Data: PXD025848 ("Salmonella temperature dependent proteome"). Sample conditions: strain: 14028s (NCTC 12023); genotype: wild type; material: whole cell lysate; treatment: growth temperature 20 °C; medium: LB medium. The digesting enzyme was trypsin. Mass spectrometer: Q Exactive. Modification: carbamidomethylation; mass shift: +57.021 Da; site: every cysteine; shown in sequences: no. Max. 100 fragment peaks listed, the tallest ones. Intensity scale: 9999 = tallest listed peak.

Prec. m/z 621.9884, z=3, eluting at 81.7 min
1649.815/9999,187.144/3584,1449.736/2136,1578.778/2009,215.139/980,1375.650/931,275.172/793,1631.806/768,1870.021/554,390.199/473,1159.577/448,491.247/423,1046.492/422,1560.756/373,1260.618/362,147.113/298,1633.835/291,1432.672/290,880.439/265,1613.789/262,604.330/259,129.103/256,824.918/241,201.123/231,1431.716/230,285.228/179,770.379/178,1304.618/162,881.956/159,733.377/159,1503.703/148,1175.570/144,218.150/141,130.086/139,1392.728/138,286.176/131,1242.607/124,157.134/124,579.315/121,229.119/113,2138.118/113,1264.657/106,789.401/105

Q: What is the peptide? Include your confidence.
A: TLAEGQRVEFEITN[Deamidated]GAK
How sure: 99%
Not ruled out: n/a

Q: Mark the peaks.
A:
1649.815 y15
187.144 a2
1449.736 y13
1578.778 y14
215.139 b2
275.172 y3
1631.806 y15-H2O
390.199 y4
491.247 y5
1560.756 y14-H2O
1260.618 b11
147.113 y1
880.439 y8
604.330 y6
129.103 y1-H2O
201.123 y2-NH3
1431.716 y13-H2O
881.956 y16²⁺
733.377 y7
218.150 y2
130.086 y1-NH3
286.176 b3
1242.607 b11-H2O
229.119 VE internal
1264.657 y11